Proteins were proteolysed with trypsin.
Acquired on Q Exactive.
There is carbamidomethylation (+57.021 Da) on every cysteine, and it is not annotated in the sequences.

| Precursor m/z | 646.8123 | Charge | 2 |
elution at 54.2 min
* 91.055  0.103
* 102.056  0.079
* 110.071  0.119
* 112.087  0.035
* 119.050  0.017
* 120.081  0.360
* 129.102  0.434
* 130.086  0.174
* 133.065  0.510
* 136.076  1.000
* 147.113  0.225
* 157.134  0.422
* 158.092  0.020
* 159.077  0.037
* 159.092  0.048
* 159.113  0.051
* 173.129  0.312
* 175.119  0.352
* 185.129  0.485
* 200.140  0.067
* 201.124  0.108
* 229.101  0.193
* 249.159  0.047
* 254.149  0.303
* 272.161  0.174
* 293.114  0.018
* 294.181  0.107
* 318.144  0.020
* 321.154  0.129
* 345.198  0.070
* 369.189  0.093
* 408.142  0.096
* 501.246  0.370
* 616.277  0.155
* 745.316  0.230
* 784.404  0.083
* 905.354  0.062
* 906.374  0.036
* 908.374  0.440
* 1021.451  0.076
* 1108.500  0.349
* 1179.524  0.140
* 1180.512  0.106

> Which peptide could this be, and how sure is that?
IASLYEDYYR
Confidence in the match: 0.99

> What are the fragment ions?
imm. E (102.056), imm. R-NH3 (112.087), imm. Y (136.076), a2 (157.134), y1-NH3 (158.092), int AS (159.077), int SL-CO (173.129), y1 (175.119), b2 (185.129), int SL (201.124), b3-H2O (254.149), b3 (272.161), int YE (293.114), y2-NH3 (321.154), int YED (408.142), y3 (501.246), y4 (616.277), y5 (745.316), y6 (908.374), y7 (1021.451), y8 (1108.500), y9 (1179.524)